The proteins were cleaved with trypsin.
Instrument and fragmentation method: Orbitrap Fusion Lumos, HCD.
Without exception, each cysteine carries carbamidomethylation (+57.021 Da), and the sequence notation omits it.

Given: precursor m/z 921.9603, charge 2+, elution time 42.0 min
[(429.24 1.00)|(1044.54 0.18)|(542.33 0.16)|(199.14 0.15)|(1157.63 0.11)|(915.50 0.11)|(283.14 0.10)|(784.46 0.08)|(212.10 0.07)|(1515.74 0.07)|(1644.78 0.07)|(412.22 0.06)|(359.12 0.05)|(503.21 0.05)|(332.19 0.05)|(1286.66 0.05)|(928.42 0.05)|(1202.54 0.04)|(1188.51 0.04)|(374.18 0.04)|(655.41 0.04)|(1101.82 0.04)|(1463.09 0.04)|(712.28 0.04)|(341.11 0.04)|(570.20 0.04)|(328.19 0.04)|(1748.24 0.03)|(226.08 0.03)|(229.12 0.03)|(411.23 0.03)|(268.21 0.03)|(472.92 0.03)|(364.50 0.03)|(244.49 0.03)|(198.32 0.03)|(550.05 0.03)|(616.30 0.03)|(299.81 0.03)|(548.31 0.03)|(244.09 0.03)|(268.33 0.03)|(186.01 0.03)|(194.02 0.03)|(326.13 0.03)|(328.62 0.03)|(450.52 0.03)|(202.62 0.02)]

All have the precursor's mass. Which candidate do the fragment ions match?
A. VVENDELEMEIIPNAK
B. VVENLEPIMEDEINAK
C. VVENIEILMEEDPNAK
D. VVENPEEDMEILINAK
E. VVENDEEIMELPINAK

A (VVENDELEMEIIPNAK).

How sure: 99%
Peak assignments: y4 429.24, y9 1044.54, y5 542.33, b2 199.14, y10 1157.63, y8 915.50, internal-PNA 283.14, y7 784.46, internal-PN 212.10, y13 1515.74, y14 1644.78, y4-NH3 412.22, internal-END 359.12, internal-ELEM 503.21, y3 332.19, y11 1286.66, b8 928.42, b10 1188.51, internal-LEM 374.18, y6 655.41, internal-END-H2O 341.11, b3 328.19, internal-EN-H2O 226.08, internal-VE 229.12, y4-H2O 411.23, internal-EN 244.09